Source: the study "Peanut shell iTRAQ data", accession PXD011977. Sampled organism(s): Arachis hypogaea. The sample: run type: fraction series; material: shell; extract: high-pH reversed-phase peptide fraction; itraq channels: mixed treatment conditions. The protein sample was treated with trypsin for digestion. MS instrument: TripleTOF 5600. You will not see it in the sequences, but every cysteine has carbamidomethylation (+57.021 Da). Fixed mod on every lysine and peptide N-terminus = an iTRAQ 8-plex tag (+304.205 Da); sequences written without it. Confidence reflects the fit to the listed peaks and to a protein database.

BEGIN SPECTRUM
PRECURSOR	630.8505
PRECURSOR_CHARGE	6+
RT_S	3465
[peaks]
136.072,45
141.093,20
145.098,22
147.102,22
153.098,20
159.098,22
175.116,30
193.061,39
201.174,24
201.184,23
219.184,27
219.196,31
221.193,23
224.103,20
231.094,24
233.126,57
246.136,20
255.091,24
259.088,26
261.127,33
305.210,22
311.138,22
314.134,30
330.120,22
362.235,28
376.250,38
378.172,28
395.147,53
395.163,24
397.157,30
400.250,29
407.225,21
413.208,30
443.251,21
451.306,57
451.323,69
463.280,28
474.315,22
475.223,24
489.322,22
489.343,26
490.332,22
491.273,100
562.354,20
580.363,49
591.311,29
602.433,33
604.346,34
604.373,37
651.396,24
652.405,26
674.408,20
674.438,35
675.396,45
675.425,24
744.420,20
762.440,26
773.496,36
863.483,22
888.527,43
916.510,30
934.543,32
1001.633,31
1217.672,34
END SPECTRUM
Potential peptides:
  GELASTAVNAPMVPSEVLTELQPYVDLAEK 0.90
Elemental formula: C154[13C]14H275N39[15N]2O54S; Monoisotopic mass: 3779.0164 Da; Precursor mass error: +11.3 ppm; Intensity explained: 27%; Bonds covered: 8 of 29; Neutral mass: 3779.059 Da; Stretches of unproven order: L3-A4, A7-L27
Fragment annotation: b2 at 491.273 | y1 at 451.323 | y2 at 580.363 | b4 at 675.396 | int PSE at 314.134 | b7-H2O at 916.510 | a2 at 463.280 | b1 at 362.235 | b5 at 762.440 | int PYVD at 475.223 | y3 at 651.396 | b6 at 863.483 | int EVLT at 443.251 | y2-H2O at 562.354 | b5-H2O at 744.420